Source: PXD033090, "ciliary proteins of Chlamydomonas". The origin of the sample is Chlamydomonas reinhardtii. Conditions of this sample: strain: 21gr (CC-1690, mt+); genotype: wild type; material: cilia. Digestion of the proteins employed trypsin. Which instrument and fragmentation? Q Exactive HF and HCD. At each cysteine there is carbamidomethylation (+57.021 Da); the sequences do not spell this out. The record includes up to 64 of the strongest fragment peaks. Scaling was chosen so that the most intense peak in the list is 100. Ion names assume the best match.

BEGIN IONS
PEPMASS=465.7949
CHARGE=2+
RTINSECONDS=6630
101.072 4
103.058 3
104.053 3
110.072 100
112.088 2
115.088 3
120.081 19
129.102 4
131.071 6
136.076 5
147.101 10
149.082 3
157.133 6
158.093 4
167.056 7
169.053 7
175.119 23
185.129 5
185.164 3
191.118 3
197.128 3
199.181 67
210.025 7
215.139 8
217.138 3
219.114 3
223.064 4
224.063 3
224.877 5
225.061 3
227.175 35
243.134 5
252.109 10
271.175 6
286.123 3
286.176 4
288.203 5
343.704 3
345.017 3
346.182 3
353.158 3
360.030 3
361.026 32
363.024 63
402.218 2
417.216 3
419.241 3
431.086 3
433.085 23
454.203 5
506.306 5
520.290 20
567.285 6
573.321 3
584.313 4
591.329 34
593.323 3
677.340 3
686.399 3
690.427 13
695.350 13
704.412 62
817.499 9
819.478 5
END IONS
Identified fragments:
* 175.119 = y1 +R
* 288.203 = y2 +L
* 419.241 = y3 +M
* 520.290 = y4 +T
* 591.329 = y5 +A
* 704.412 = y6 +L
* 817.499 = y7 +L
* 227.175 = b2 +LL
* 158.093 = y1-NH3
* 271.175 = y2-NH3
* 402.218 = y3-NH3
* 573.321 = y5-H2O
* 686.399 = y6-H2O
* 343.704 = y6-H2O++
* 199.181 = a2
* 286.176 = LAT internal
* 346.182 = TML internal
* 417.216 = LATM internal
* 104.053 = imm M
* 112.088 = imm R-NH3
Best candidate: LLLATMLR [99%]
Mods: none | Molecular formula: C42H79N11O10S | Error: +2.2 ppm | Matched intensity: 41% | Cleavages seen: 7 of 7 | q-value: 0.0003 | Protein: AAA+ ATPase domain-containing protein (CHLRE_02g107350v5, A0A2K3E2Q0) | Residues: 4503-4510 | Protein's organism: Chlamydomonas reinhardtii | Residues whose order the peaks leave open: none